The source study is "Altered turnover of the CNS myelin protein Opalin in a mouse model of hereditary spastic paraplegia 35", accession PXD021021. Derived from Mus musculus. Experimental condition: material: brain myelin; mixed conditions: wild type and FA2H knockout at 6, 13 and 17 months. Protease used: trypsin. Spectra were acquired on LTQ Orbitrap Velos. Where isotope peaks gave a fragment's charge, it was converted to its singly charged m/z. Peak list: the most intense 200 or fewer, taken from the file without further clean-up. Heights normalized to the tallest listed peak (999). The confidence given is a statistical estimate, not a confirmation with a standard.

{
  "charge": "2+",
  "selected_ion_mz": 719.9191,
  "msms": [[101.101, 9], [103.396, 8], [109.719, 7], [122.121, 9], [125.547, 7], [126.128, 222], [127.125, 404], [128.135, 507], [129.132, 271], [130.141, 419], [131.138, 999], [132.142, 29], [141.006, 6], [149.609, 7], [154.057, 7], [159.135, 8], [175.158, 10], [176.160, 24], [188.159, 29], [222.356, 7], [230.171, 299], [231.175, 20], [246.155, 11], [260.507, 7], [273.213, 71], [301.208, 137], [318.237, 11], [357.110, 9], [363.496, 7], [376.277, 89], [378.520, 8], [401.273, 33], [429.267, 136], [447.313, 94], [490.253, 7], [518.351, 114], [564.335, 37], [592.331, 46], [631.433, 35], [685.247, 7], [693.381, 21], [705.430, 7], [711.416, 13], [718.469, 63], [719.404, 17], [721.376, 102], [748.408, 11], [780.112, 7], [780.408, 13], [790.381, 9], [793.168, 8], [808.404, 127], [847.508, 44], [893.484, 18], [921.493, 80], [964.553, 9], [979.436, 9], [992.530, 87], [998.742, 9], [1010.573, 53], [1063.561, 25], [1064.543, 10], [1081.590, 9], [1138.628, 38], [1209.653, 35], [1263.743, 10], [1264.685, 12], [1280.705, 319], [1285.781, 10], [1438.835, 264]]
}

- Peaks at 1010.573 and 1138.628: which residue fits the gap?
  The interval measures 128.055 and matches glutamine (Q), residue mass 128.059.

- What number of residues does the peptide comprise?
  It contains 9 residues.

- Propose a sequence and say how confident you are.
  [TMT6plex]-AQYESLAAK[TMT6plex] (prob. 99%)

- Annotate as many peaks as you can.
  131.138 reporter
128.135 reporter
130.141 reporter
127.125 reporter
230.171 whole tag
129.132 reporter
1438.835 p
126.128 reporter
301.208 b1
429.267 b2
808.404 b5
518.351 y3
447.313 y2
376.277 y1
992.530 b7
921.493 b6
273.213 a1
1010.573 y7
592.331 b3
847.508 y6
1138.628 y8
564.335 a3
631.433 y4
401.273 a2
132.142 reporter iso1
1063.561 b8
231.175 whole tag iso1
780.408 a5